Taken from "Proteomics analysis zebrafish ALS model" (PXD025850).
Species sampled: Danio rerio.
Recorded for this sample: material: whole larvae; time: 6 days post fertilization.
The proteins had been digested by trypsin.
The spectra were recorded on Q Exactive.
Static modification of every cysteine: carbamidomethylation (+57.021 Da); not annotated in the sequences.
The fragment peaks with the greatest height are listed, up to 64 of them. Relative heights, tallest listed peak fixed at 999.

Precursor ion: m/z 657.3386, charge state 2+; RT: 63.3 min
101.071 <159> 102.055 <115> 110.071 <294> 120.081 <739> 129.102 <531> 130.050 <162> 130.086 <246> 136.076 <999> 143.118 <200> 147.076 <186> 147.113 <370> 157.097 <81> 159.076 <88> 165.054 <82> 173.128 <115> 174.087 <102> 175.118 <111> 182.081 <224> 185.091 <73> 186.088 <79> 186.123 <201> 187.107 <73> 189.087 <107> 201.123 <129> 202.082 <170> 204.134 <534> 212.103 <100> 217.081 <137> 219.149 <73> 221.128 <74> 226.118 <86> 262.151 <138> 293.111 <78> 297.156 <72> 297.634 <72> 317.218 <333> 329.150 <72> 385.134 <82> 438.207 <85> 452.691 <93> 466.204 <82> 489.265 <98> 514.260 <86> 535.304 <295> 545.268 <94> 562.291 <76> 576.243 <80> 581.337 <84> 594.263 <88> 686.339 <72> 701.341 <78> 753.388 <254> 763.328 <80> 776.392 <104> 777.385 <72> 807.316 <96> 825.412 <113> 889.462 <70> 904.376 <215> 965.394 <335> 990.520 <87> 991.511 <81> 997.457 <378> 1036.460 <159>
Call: EDLRVPDGDLGK
Match confidence: confident
PTMs: none; Molecular formula: C55H92N16O21; Bond coverage: 7 of 11; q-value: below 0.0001; Source protein: Eukaryotic translation initiation factor 5A-1 (eif5a, Q6NX89); Protein's organism: Danio rerio; Measured neutral mass: 1312.663 Da; Order not fixed by the main ion series: E1-D2, L3-R4, P6-D7, G8-D9
Peak annotations:
102.055	a1
129.102	y1-H2O
130.086	y1-NH3
147.113	y1
186.123	y2-H2O
187.107	y2-NH3
204.134	y2
217.081	a2
317.218	y3
385.134	int. PDGD
489.265	y5
514.260	b4
535.304	y10^2
701.341	y7
825.412	b7
997.457	b9